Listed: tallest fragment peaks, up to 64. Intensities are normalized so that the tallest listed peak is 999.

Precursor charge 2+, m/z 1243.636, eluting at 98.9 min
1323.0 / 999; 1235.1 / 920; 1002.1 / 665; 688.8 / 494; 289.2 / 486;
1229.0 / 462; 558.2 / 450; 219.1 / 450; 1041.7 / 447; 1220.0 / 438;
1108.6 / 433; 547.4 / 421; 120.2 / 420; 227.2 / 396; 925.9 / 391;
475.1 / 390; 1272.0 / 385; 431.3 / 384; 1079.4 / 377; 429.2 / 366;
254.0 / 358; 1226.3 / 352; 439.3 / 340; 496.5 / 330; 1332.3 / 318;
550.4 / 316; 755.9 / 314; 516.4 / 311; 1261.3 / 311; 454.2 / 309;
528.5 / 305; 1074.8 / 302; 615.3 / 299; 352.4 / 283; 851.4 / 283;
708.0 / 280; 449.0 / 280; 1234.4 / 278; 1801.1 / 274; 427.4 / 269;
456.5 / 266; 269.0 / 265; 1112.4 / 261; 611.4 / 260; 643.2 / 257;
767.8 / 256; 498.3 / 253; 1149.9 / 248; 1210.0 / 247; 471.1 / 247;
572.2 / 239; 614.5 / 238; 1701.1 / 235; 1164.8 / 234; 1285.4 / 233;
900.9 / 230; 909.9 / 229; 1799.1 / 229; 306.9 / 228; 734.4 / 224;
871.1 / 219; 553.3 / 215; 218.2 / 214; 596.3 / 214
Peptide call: AFIENLVNWEYVEKLYGEAKA (0.90)
PTMs: none; Chemical formula: C117H172N26O34; Share of listed intensity explained: 13%; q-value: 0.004; Protein match: Superoxide dismutase (sodB, A0A1S1P2J3); Organism: Methylorubrum extorquens
Assignments: 120.2 Imm-F, 218.2 y2, 219.1 b2, 289.2 y3, 475.1 y5, 558.2 b5-NH3, 734.4 y7-NH3, 1799.1 y15

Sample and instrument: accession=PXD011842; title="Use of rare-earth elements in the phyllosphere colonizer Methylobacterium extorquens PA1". The sample under study is from Methylorubrum extorquens PA1. Recorded for this sample: strain: PA1; material: bacterial cells. Protein digestion was performed with trypsin. Acquired on Orbitrap Fusion with HCD. Fragment masses are of low resolution, good to about 0.5 m/z.